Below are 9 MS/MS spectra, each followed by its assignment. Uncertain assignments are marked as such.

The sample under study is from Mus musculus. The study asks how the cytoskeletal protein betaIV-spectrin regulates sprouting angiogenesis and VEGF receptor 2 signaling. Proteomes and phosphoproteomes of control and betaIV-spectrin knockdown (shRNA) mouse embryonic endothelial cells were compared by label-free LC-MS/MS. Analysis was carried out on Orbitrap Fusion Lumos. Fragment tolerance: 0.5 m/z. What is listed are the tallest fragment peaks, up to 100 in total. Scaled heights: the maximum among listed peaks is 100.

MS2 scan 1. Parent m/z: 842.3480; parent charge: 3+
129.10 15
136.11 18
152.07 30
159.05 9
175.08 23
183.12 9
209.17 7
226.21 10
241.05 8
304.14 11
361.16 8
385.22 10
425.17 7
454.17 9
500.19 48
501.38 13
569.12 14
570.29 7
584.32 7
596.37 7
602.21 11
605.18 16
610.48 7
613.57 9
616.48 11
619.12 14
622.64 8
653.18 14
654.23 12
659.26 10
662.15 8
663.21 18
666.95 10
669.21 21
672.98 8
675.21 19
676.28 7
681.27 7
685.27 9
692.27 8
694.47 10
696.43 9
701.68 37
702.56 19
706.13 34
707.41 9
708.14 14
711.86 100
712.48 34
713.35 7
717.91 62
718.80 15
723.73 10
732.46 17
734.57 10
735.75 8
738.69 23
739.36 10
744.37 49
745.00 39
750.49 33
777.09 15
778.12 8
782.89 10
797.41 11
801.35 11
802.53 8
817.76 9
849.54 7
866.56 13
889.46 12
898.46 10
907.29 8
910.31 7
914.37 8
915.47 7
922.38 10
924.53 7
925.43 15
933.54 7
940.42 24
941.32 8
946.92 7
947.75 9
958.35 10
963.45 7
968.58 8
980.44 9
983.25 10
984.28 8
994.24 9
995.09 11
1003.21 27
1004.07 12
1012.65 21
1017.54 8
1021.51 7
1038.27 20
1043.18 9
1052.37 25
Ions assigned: 136.11 [Y immonium] | 175.08 [y1] | 209.17 [b2-NH3] | 226.21 [b2] | 304.14 [y2] | 385.22 [y3-H2O] | 454.17 [b4] | 500.19 [y4] | 501.38 [y4 isotope] | 732.46 [y6-H3PO4] | 925.43 [b8]
Candidate: KPIDSLRDS[Phospho]RS[Phospho]LS[Phospho]YS[Phospho]PVER
Certainty: very weak, 35%
Not ruled out: KPIDS[Phospho]LRDSRS[Phospho]LS[Phospho]YS[Phospho]PVER, very weak, 25%; KPIDS[Phospho]LRDS[Phospho]RSLS[Phospho]YS[Phospho]PVER, very weak, 25%
The peaks do not settle the modification site.

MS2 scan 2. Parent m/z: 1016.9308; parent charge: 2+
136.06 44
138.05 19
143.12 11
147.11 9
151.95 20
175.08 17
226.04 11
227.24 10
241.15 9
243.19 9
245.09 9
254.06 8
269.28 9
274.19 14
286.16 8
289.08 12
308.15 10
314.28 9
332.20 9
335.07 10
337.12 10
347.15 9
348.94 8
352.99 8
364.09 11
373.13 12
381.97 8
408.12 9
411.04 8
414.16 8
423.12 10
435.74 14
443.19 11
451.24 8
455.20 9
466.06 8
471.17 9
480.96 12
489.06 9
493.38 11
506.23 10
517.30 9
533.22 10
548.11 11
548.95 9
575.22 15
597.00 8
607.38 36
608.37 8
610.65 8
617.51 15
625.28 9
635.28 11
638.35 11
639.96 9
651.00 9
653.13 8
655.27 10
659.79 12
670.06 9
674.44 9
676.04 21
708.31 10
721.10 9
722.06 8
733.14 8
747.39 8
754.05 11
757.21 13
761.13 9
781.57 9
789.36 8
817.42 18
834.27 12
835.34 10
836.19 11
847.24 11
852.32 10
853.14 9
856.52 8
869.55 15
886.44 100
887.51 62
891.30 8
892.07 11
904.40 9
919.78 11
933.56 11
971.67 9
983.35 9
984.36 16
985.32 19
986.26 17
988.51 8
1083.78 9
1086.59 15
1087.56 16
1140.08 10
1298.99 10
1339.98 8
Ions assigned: 175.08 [y1] | 274.19 [y2] | 352.99 [b3-NH3] | 373.13 [y3] | 471.17 [b5-H3PO4] | 480.96 [b4-NH3] | 607.38 [y5] | 608.37 [y5 isotope] | 789.36 [y7-H3PO4] | 852.32 [b8-H3PO4] | 886.44 [y8-H3PO4] | 933.56 [y16++] | 984.36 [y8] | 1086.59 [y10-H3PO4]
Candidate: S[Phospho]DSQAS[Phospho]LTVPLS[Phospho]PHVVR
Certainty: moderate, 75%
Not ruled out: SDS[Phospho]QAS[Phospho]LTVPLS[Phospho]PHVVR, very weak, 10%; S[Phospho]DS[Phospho]QASLTVPLS[Phospho]PHVVR, very weak, 5%; S[Phospho]DSQASLT[Phospho]VPLS[Phospho]PHVVR, very weak, 5%
The peaks do not settle the modification site.

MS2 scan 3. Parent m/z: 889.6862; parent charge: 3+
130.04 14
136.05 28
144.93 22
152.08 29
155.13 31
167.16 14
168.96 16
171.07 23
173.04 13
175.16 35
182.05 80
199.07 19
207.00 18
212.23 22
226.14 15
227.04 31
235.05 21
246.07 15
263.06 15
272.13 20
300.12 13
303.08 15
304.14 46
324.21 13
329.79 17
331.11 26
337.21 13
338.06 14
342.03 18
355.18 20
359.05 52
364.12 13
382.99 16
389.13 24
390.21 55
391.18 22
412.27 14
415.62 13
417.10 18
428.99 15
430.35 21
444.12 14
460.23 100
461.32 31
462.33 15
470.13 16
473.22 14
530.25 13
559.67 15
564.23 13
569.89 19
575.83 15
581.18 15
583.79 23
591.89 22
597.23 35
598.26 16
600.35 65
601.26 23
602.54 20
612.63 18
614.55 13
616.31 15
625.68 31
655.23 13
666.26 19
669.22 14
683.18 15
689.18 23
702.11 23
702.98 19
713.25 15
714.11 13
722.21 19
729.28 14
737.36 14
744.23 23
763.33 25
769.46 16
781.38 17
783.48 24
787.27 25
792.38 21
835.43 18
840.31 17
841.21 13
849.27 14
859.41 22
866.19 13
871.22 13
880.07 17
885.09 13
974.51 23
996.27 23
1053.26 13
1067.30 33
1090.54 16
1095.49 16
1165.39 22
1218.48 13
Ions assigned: none made
Candidate: no reliable match

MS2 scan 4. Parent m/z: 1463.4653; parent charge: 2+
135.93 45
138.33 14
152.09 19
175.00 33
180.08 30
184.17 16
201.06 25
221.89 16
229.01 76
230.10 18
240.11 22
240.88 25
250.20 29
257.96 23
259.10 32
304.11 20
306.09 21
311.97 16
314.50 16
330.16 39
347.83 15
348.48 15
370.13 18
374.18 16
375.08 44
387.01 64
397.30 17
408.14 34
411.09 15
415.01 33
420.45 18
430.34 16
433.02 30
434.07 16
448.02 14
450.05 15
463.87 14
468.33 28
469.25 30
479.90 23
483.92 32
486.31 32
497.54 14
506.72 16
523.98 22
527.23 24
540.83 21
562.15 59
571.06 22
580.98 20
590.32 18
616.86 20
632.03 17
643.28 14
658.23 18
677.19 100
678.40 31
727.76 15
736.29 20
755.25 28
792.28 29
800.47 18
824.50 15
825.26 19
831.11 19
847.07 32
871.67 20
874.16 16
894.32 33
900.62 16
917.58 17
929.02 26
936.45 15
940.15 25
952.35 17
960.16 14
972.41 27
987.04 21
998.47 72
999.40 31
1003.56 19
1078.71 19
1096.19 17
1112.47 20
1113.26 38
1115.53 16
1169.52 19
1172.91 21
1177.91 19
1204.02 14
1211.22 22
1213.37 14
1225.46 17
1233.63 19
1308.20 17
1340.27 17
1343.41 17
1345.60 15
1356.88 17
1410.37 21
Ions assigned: 175.00 [y1] | 201.06 [a2] | 229.01 [b2] | 304.11 [y2] | 330.16 [a3] | 433.02 [y3] | 486.31 [b4] | 562.15 [y4] | 677.19 [y5] | 792.28 [y6] | 1096.19 [y8] | 1113.26 [y9-H3PO4] | 1211.22 [y9] | 1343.41 [y11-H3PO4]
Candidate: VEEQVEDS[Phospho]DDEEDDDS[Phospho]HDDEEER with an M+1 precursor
Certainty: very strong, 98%
Not ruled out: none in contention
Molecular formula: C105H155N29O65P2; Calculated monoisotopic mass: 2923.9190 Da; Share of listed intensity explained: 22%

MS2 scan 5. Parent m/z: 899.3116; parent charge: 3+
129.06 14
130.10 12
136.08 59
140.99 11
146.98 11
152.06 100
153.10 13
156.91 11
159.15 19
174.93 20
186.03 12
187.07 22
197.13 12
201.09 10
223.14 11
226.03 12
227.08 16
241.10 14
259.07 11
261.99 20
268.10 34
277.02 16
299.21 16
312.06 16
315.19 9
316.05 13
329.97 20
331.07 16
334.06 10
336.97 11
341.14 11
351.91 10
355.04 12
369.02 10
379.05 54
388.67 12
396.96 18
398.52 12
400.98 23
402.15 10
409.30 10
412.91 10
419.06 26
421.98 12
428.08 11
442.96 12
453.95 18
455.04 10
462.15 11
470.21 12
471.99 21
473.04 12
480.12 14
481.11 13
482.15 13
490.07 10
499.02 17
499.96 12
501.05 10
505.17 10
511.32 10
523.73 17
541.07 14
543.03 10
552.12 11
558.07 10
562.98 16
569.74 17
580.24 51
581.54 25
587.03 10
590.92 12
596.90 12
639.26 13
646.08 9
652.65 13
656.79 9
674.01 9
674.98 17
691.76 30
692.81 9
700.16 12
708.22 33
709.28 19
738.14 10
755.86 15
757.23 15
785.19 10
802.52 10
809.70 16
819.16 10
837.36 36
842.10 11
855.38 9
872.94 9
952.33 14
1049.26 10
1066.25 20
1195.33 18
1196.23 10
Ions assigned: 136.08 [Y immonium] | 174.93 [y1] | 261.99 [y2] | 329.97 [a3] | 580.24 [y5] | 708.22 [y6] | 709.28 [y6 isotope] | 837.36 [y7] | 842.10 [b7] | 952.33 [y8] | 1066.25 [y9] | 1195.33 [y10] | 1196.23 [y10 isotope]
Candidate: VEEDS[Phospho]DSET[Phospho]YGEENDEQGNFSR
Certainty: very weak, 30%
Not ruled out: VEEDSDS[Phospho]ET[Phospho]YGEENDEQGNFSR, very weak, 25%; VEEDS[Phospho]DS[Phospho]ETYGEENDEQGNFSR, very weak, 25%; VEEDS[Phospho]DSETY[Phospho]GEENDEQGNFSR, very weak, 5%
The peaks do not settle the modification site.

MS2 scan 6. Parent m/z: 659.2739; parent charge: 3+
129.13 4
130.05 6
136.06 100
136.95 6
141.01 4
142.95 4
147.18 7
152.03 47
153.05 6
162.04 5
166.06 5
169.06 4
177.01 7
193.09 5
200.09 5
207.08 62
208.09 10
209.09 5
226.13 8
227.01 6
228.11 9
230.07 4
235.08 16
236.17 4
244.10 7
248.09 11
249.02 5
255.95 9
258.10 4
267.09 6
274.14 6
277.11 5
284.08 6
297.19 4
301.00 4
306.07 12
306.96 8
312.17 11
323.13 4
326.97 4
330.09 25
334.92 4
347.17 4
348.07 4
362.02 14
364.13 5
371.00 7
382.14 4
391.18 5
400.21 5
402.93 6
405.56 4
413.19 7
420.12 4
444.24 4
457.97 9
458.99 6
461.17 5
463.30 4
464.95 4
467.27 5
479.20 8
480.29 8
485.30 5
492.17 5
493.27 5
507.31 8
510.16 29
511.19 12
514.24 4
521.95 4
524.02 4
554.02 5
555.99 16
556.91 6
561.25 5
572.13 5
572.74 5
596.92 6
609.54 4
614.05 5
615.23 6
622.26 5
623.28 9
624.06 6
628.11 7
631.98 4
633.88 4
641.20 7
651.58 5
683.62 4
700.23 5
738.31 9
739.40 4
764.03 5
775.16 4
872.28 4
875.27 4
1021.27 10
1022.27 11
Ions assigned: 147.18 [y1] | 207.08 [a2] | 235.08 [b2] | 255.95 [y4++] | 312.17 [y5++] | 364.13 [b3] | 413.19 [y3] | 510.16 [y4] | 511.19 [y4 isotope] | 623.28 [y5] | 738.31 [y6] | 739.40 [y6 isotope]
Candidate: SFENIS[Phospho]VDS[Phospho]VDLPHEK
Certainty: very strong, 99%
Not ruled out: none in contention
Molecular formula: C79H124N20O35P2; Calculated monoisotopic mass: 1974.8013 Da; Share of listed intensity explained: 21%

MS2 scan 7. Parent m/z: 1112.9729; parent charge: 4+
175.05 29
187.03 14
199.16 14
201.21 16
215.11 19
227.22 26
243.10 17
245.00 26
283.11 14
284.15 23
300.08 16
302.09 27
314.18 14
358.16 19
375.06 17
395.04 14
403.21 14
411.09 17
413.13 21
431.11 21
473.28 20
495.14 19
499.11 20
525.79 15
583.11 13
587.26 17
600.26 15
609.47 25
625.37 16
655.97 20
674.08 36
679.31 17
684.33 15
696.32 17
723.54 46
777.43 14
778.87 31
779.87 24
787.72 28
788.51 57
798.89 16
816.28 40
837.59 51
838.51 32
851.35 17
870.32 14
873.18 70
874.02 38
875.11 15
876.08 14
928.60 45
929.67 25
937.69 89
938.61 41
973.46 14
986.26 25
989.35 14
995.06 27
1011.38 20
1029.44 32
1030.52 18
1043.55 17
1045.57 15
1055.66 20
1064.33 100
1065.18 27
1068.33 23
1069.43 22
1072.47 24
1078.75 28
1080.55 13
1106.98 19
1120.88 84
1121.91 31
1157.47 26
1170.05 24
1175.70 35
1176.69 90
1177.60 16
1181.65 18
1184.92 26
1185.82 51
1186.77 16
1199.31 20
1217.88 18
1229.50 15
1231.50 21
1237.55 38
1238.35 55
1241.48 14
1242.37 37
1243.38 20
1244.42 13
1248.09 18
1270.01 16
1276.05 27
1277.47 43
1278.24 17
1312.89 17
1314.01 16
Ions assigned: 175.05 [y1] | 187.03 [b2] | 284.15 [b3-H2O] | 302.09 [b3] | 358.16 [y3-NH3] | 375.06 [y3] | 413.13 [b4-H2O] | 431.11 [b4] | 609.47 [y10++] | 674.08 [y11++] | 723.54 [y12++] | 837.59 [y14++] | 873.18 [y15++] | 937.69 [y16++] | 989.35 [y8] | 1072.47 [b10]
Candidate: EGDELGEGERPEDDT[Phospho]AAIELSS[Phospho]DEAVEVEEVIEESRAER
Certainty: weak, 60%
Not ruled out: EGDELGEGERPEDDTAAIELS[Phospho]S[Phospho]DEAVEVEEVIEESRAER, very weak, 20%; EGDELGEGERPEDDT[Phospho]AAIELS[Phospho]SDEAVEVEEVIEESRAER, very weak, 20%
The peaks do not settle the modification site.

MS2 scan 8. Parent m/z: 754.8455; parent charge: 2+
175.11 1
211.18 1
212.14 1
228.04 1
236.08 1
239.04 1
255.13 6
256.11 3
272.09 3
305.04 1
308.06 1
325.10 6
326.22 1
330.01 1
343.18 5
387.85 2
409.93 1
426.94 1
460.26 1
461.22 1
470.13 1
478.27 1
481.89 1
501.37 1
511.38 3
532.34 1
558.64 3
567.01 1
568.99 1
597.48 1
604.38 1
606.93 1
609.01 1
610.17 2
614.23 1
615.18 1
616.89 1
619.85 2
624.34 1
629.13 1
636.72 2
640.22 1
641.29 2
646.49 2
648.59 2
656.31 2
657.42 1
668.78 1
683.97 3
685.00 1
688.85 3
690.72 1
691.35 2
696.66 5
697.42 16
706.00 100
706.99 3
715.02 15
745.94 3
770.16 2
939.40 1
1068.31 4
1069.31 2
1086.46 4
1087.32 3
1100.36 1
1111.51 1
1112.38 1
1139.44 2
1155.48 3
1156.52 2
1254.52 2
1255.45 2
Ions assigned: 255.13 [y2-NH3] | 256.11 [b2] | 272.09 [y2] | 343.18 [y3] | 641.29 [b7-H3PO4] | 656.31 [y6-NH3] | 706.00 [precursor-H3PO4++] | 745.94 [precursor-H2O++] | 939.40 [b10-H3PO4] | 1086.46 [y11] | 1087.32 [y11 isotope] | 1139.44 [b12-H3PO4] | 1155.48 [y12-H3PO4] | 1156.52 [y12-H3PO4 isotope] | 1254.52 [y13-H3PO4] | 1255.45 [y13-H3PO4 isotope]
Candidate: RVS[Phospho]GSATPNSEAPR
Certainty: strong, 90%
Not ruled out: RVSGSAT[Phospho]PNSEAPR, very weak, 5%
The peaks do not settle the modification site.
Molecular formula: C57H98N21O25P; Calculated monoisotopic mass: 1507.6780 Da; Share of listed intensity explained: 53%

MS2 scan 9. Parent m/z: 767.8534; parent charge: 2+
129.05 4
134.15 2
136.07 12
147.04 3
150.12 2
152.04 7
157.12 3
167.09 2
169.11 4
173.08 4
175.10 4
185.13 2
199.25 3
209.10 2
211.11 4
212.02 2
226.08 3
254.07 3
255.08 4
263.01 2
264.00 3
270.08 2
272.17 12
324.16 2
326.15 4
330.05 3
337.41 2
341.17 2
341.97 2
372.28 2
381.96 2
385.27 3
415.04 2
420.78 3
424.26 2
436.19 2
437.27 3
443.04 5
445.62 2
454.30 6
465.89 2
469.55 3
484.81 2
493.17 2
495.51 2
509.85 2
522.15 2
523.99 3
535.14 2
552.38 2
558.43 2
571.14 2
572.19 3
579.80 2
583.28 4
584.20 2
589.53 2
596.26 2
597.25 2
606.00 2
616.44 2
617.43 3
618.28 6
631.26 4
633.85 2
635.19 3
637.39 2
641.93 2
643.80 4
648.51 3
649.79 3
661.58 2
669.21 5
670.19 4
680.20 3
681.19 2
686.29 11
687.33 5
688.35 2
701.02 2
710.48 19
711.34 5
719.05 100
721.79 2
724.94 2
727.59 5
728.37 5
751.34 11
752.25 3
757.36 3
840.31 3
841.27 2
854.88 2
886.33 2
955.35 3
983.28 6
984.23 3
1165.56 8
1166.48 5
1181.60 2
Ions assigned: 129.05 [a1] | 157.12 [y1-H2O] | 175.10 [y1] | 255.08 [y2-NH3] | 272.17 [y2] | 341.17 [y3-H3PO4] | 454.30 [y4-H3PO4] | 552.38 [y4] | 571.14 [b6] | 583.28 [y5-H3PO4] | 584.20 [y5-H3PO4 isotope] | 669.21 [b7-NH3] | 686.29 [b7] | 687.33 [b7 isotope] | 719.05 [precursor-H3PO4++] | 751.34 [y7-H3PO4] | 752.25 [y7-H3PO4 isotope] | 757.36 [b8] | 1165.56 [b12-H3PO4] | 1166.48 [b12-H3PO4 isotope] | 1181.60 [y12-H3PO4]
Candidate: RVGNSGDAPELS[Phospho]PR
Certainty: very strong, 99%
Not ruled out: none in contention
Molecular formula: C59H100N21O25P; Calculated monoisotopic mass: 1533.6937 Da; Share of listed intensity explained: 45%